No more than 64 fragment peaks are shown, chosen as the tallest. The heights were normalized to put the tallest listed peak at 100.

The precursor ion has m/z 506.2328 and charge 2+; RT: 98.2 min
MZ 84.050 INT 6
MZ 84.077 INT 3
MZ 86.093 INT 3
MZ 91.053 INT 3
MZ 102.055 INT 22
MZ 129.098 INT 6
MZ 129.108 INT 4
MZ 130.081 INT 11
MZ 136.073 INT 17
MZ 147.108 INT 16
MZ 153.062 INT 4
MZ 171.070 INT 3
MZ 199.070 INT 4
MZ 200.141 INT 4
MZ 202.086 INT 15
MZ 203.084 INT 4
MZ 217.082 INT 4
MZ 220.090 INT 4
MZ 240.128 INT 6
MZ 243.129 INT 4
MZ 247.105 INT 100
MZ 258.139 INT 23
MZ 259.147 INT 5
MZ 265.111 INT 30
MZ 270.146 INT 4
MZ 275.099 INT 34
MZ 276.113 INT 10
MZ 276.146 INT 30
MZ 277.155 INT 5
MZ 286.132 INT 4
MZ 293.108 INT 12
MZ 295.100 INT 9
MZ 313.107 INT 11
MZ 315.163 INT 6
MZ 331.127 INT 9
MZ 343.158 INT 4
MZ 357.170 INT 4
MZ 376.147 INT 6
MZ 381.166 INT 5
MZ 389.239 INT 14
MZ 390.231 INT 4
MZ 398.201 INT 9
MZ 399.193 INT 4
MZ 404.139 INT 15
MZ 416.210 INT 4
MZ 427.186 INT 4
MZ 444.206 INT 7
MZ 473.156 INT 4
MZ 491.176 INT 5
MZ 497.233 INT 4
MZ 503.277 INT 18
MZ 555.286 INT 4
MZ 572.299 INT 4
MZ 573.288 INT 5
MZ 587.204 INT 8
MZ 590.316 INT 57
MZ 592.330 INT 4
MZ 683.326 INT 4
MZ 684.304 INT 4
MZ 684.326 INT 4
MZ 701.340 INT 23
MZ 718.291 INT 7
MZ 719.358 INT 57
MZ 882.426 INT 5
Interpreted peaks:
84.077 imm. K-NH3
86.093 imm. L/I
102.055 a1
129.098 y1-H2O
130.081 y1-NH3
136.073 imm. Y
147.108 y1
199.070 ES-H2O internal
217.082 ES internal
243.129 y4-H2O^2
258.139 y2-H2O
259.147 y2-H2O isotope
265.111 a2
275.099 b2-H2O
276.146 y2
293.108 b2
313.107 ESN-H2O internal
315.163 SNI internal
331.127 ESN internal
357.170 NIE internal
389.239 y3
404.139 b3-H2O
444.206 ESNI internal
491.176 b4-H2O
497.233 prec-H2O^2
503.277 y4
572.299 y5-H2O
573.288 y5-NH3
590.316 y5
701.340 y6-H2O
718.291 b6-H2O
719.358 y6
882.426 y7
Best match: EYESNIEK
Probability correct: 99%
Chemical formula: C43H66N10O18 | Error: -4.6 ppm | Intensity explained: 65% | Bond coverage: 7 of 7 | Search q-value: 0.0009 | Neutral mass: 1010.451 Da

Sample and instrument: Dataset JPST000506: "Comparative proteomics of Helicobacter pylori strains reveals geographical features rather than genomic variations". Enzyme used for proteolysis: trypsin.